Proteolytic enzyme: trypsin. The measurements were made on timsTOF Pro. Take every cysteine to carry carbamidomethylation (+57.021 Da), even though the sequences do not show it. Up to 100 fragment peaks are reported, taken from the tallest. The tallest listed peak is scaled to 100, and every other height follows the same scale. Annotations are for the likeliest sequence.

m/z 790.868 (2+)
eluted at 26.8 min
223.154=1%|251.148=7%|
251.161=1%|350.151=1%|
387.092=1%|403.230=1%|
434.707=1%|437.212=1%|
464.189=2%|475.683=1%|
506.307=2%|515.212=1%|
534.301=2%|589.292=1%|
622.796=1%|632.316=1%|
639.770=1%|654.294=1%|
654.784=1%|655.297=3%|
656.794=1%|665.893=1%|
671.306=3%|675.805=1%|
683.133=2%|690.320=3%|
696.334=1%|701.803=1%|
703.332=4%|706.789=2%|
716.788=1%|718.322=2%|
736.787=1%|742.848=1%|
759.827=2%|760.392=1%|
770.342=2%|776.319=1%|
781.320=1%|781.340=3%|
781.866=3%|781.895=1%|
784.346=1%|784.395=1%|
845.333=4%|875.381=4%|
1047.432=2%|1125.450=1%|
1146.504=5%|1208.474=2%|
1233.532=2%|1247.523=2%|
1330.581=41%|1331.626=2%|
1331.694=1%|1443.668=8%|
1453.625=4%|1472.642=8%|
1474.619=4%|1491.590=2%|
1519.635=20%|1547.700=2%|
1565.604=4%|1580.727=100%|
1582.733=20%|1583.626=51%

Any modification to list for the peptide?
No reportable modification.

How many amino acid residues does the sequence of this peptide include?
It has 15 residues.

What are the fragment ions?
y3+ +VER (403.230); y5+ +AD (589.292); y6+ +N (703.332); y8+ +GD (875.381); y10+ +GD (1047.432); y11+ +V (1146.504); y12+ +S (1233.532); y13+ +P (1330.581); y14+ +L (1443.668); b2+ +HL (251.148); b5+ +PSV (534.301); y10-H2O++ (515.212); y13-H2O++ (656.794); a2+ (223.154); a5+ (506.307); precursor-H2O++ (781.866); precursor+ (1580.727)

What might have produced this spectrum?
* HLPSVGDGDNADVER 0.99